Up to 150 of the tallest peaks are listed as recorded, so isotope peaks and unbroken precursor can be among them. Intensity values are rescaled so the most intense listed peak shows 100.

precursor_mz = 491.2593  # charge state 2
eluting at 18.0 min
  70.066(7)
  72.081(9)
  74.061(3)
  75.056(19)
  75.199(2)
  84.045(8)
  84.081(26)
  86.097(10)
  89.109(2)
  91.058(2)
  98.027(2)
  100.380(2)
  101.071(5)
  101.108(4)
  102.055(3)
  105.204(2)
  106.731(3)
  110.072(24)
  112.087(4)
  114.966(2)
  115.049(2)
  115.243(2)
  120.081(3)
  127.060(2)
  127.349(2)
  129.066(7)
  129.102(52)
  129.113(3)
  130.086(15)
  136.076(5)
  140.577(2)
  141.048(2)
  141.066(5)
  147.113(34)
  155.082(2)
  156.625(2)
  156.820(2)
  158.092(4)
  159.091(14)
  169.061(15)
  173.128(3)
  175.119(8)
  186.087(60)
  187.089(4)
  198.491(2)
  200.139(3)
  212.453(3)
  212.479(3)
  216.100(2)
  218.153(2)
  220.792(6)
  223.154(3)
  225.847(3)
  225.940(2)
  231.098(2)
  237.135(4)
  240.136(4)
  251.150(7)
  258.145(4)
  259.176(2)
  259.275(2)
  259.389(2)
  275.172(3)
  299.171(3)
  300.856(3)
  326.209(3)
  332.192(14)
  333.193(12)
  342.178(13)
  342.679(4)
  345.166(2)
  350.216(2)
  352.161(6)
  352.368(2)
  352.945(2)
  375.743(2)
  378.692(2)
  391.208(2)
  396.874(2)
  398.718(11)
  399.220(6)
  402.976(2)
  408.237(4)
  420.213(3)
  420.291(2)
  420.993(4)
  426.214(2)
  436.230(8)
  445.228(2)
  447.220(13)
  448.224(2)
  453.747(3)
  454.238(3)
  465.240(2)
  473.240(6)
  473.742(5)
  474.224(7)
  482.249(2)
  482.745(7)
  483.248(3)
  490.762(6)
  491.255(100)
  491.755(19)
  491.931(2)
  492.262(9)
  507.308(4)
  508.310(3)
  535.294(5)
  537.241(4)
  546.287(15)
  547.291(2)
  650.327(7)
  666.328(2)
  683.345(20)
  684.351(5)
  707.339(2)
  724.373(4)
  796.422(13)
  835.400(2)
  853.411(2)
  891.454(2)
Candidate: GQLHVDGQK
Confidence in the match: confident, 99%
Alternative assignments: -
PTMs: none; Chemical formula: C41H68N14O14; Theoretical neutral mass: 980.5039 Da; Precursor mass error: +0.1 ppm; From protein: Phosphoribosylformylglycinamidine synthase (PFAS, O15067); Residues: 237-245; Organism: Homo sapiens; Order not shown by the fragments: G1-Q2
Matched peaks: p^2 491.255, b2 186.087, y1-H2O 129.102, y1 147.113, immonium K-NH3 84.081, immonium H 110.072, y6 683.345, p^2 iso1 491.755, y5 546.287, y1-NH3 130.086, b2-NH3 169.061, y3 332.192, y6^2 342.178, y7 796.422, y4 447.220, y7^2 398.718, immonium L/I 86.097, immonium V 72.081, immonium Q-NH3 84.045, b4 436.230, internal LH 251.150, b6 650.327, p-NH3^2 482.745, y7^2 iso1 399.220, internal HVD 352.161, y6 iso1 684.351, b5 535.294, immonium Q 101.071, a4 408.237, y2-NH3 258.145, internal HV 237.135, b2 iso1 187.089, a2 158.092, immonium K 101.108, y6^2 iso1 342.679, p-NH3^2 iso1 483.248, internal LH-CO 223.154, b3 299.171, y8-NH3^2 454.238, y2 275.172, y8-H2O^2 453.747, y5 iso1 547.291, b8 835.400, internal LHV 350.216, p-H2O^2 482.249, y4 iso1 448.224, b7-H2O^2 345.166, b7 707.339

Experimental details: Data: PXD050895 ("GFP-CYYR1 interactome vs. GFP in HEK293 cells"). In terms of species, the sample is from Homo sapiens. Sample conditions: strain: HEK293; material: cell lysate; extract: GFP-Trap affinity pull-down. The sample was digested using trypsin. Which instrument and fragmentation? Q Exactive HF-X and HCD.